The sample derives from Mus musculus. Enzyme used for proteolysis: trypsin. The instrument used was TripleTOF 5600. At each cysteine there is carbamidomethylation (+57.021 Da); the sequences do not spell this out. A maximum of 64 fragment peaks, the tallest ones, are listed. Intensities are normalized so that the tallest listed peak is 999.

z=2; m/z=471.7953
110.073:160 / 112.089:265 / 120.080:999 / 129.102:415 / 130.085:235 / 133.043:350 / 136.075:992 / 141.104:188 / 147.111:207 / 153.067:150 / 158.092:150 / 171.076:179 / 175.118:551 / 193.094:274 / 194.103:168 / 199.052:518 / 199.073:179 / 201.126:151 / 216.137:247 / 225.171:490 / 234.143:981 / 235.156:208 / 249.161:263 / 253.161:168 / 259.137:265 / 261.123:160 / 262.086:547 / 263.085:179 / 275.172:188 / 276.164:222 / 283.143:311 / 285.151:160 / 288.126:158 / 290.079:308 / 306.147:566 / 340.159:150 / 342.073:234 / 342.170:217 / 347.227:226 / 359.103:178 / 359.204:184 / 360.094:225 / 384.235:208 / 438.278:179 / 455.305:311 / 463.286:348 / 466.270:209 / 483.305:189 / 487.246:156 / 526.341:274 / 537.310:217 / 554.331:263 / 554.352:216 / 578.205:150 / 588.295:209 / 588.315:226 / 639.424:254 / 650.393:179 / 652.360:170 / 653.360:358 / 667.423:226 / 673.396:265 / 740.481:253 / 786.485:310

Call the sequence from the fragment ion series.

Precursor m/z 471.7953, charge 2+, neutral mass 941.576 Da.

From the C-terminus, the y series, with water plus one proton (19.018) as its origin:
y1 175.118: +156.100 = R
y2 276.164: +101.046 = T
y(n) 673.396: +397.232 = an open gap
y(n) 786.485: +113.089 = L/I
From the final y ion to the full peptide (MH+): 156.10 = R

From a start of one proton (1.007), the b ions read from the N-terminal end:
b(n) 384.235: +383.228 = an open gap
b(n) 483.305: +99.070 = V
b(n) 554.331: +71.026 = A
b(n) 667.423: +113.092 = L/I
Mass difference, last b ion to MH+ minus H2O: 257.15 = a gap that could be E + K, or R + T

Across the two ladders, b 384.235 to the complement of y 673.396: 114.04 = N

Matched to RLNVALTR, 941.577 Da calc. The steps do not tell L from I, so the letters chosen there are not shown by the ladders.

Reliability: firm
Marked peaks: 158.092 y1-NH3, 175.118 y1, 253.161 b2-NH3, 259.137 y2-NH3, 276.164 y2, 384.235 b3, 455.305 a4, 463.286 p-NH3²⁺, 466.270 b4-NH3, 483.305 b4, 526.341 a5, 537.310 b5-NH3, 554.331 b5, 639.424 a6, 650.393 b6-NH3, 667.423 b6, 673.396 y6, 786.485 y7